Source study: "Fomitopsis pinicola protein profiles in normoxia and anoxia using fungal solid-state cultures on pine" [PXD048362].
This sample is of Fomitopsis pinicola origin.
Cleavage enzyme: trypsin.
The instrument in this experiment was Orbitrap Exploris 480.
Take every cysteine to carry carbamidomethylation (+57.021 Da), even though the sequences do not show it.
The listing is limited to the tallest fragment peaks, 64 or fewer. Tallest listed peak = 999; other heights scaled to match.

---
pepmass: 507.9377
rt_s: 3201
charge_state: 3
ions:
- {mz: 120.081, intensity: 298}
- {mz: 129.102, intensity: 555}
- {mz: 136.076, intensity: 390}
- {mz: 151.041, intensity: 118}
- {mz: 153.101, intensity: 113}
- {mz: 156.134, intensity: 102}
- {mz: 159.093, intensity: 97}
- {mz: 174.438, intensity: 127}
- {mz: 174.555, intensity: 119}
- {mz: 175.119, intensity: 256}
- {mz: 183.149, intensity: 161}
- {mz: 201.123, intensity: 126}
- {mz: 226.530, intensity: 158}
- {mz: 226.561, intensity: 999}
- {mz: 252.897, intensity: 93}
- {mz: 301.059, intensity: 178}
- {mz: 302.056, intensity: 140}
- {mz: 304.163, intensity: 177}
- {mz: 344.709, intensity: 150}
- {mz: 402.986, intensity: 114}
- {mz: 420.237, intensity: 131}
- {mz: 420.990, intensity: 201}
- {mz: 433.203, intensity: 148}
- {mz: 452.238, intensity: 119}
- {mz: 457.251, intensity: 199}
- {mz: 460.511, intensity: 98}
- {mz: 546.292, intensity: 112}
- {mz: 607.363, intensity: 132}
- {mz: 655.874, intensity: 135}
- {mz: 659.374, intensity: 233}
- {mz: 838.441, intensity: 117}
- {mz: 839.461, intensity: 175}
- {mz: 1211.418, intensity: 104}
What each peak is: 136.076 is immonium Y, 175.119 is y1, 304.163 is y2, 420.237 is y7-CH4SO 2+, 433.203 is y3, 452.238 is y7 2+, 546.292 is y4, 659.374 is y5, 839.461 is y7-CH4SO
Candidate: VKDLYPM(ox)LLEER (secure)
Mods: oxidation on M7; Chemical formula: C68H112N16O21S; Mass error: +0.3 ppm; Matched intensity: 27%; Cleavages seen: 6 of 11; Precursor neutral mass: 1520.791 Da; Residues whose order the peaks leave open: V1-Y5, P6-M7